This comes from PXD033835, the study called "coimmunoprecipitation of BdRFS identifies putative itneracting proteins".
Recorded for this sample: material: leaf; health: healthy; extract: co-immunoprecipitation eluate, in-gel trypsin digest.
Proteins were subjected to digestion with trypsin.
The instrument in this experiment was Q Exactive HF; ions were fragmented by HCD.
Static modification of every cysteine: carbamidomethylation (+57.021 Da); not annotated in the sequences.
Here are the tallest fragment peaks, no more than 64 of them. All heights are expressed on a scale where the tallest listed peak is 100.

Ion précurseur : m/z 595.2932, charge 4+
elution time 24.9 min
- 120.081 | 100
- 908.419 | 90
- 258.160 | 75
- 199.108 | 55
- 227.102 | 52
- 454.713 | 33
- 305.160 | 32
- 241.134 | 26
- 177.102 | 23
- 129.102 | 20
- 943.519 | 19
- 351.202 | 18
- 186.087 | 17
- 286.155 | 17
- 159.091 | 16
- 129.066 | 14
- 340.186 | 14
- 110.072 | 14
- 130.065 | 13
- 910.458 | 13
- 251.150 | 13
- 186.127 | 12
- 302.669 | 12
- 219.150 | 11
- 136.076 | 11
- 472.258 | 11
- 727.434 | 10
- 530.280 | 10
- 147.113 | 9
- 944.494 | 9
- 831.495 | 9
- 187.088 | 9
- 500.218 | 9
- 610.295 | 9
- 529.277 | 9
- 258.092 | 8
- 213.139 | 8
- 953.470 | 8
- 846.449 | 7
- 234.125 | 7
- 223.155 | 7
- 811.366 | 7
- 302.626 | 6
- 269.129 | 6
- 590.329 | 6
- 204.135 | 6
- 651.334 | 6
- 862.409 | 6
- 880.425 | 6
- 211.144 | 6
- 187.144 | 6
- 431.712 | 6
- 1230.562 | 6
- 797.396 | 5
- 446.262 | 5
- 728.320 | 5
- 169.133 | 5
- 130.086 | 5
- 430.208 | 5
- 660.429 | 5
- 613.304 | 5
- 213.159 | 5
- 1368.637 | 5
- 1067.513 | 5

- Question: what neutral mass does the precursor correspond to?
  Applying (m/z − 1.00728) × 4 yields 2377.144 Da.

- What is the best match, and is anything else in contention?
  {"AGGFPEPEIIHYNPKDFDFGK": "99%"}

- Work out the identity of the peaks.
  147.113 = y1 | 204.135 = y2 | 351.202 = y3 | 613.304 = y5 | 728.320 = y6 | 953.470 = y8 | 1067.513 = y9 | 1230.562 = y10 | 797.396 = y13(2+) | 910.458 = y15(2+) | 129.066 = b2 | 186.087 = b3 | 430.208 = b5 | 129.102 = y1-H2O | 130.086 = y1-NH3 | 880.425 = b9-H2O | 340.186 = internal PEI | 590.329 = internal PEIIH | 110.072 = immonium H | 120.081 = immonium F | 136.076 = immonium Y